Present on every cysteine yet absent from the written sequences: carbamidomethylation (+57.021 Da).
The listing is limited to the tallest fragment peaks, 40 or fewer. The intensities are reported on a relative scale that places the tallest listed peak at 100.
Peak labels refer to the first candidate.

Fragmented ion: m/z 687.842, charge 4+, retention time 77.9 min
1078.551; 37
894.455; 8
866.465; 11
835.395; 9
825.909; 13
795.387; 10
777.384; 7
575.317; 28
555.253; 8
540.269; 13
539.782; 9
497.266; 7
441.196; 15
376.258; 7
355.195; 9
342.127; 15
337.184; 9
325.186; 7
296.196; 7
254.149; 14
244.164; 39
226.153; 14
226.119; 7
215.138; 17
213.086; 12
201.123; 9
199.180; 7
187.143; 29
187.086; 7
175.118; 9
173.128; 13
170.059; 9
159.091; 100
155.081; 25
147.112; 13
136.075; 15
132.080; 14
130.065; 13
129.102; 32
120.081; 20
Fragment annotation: {"147.112": "y1+", "244.164": "y2+", "575.317": "y5+", "1078.551": "y9+", "539.782": "y9++", "777.384": "y14++", "825.909": "y15++", "215.138": "b2+", "129.102": "y1-H2O+", "226.153": "y2-H2O+", "254.149": "b3-H2O+", "355.195": "b4-H2O+", "795.387": "b8-H2O+", "894.455": "b9-H2O+", "187.143": "a2+", "155.081": "int. PG", "173.128": "int. VT-CO", "201.123": "int. VT", "213.086": "int. PD", "342.127": "int. PDE", "441.196": "int. PDEV", "120.081": "imm(F)", "136.075": "imm(Y)", "159.091": "imm(W)"}
First choice: TLGTPDEVVWPGVTSMPDYKPSFPK
Estimated confidence: fairly high
Modifications: none
Molecular formula: C127H190N28O38S
Explained intensity: 78%
Bond coverage: 7 of 24
Source protein: Cyclin-dependent kinase 2 (Cdk2, P97377)
Protein positions: 266-290
Organism: Mus musculus
Precursor neutral mass: 2747.339 Da
Order not shown by the fragments: T1-L2, G3-W10, G12-M16, P17-K20, P21-F23

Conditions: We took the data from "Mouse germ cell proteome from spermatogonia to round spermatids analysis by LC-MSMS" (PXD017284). Sample from Mus musculus. The sample: material: male germ cells; fraction: fraction 4. Digestion was done with trypsin. Peptides were fragmented with HCD and the spectra were recorded on Q Exactive HF.